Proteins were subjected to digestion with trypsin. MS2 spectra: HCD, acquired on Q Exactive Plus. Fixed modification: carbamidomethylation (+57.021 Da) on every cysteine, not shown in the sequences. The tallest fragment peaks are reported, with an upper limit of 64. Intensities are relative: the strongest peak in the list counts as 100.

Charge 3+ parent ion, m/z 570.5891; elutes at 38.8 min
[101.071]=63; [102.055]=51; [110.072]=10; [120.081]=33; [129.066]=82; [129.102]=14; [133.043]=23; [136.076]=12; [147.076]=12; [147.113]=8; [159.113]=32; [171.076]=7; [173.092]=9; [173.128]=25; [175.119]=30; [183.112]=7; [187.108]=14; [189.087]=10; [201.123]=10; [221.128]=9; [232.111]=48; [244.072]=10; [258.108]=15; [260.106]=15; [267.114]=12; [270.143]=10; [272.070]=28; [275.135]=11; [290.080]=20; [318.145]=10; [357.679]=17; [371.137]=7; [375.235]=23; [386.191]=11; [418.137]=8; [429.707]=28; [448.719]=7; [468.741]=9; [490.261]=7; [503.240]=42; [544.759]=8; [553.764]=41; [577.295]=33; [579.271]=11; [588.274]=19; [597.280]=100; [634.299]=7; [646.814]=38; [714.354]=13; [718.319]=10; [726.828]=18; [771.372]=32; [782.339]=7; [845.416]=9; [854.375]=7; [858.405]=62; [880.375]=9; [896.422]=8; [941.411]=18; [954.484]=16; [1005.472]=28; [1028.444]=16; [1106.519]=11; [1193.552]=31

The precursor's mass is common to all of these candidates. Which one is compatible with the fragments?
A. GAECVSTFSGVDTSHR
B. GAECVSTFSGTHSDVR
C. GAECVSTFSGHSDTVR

GAECVSTFSGHSDTVR, option C.

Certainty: 99%
Fragment assignments:
y11 2+	597.28
b2	129.07
a2	101.07
y8	858.41
imm(E)	102.06
internal CV-CO	232.11
y9 2+	503.24
y10 2+	553.76
y12 2+	646.81
imm(F)	120.08
y5	577.30
internal VS-CO	159.11
y7	771.37
y11	1193.55
y1	175.12
y9	1005.47
y8 2+	429.71
internal EC-H2O	272.07
internal TV-CO	173.13
imm(C(cam))	133.04
y3	375.24
internal EC	290.08
y11-H2O 2+	588.27
y13 2+	726.83
y6 2+	357.68
internal CV	260.11
b3	258.11
internal VS	187.11
y6	714.35
y10	1106.52
y7 2+	386.19
internal TV	201.12
internal ST	189.09
imm(H)	110.07
y13-NH3 2+	718.32
y10-H2O 2+	544.76
b4	418.14
y4	490.26
y14-H2O 2+	782.34
internal TV-H2O	183.11
internal ST-H2O	171.08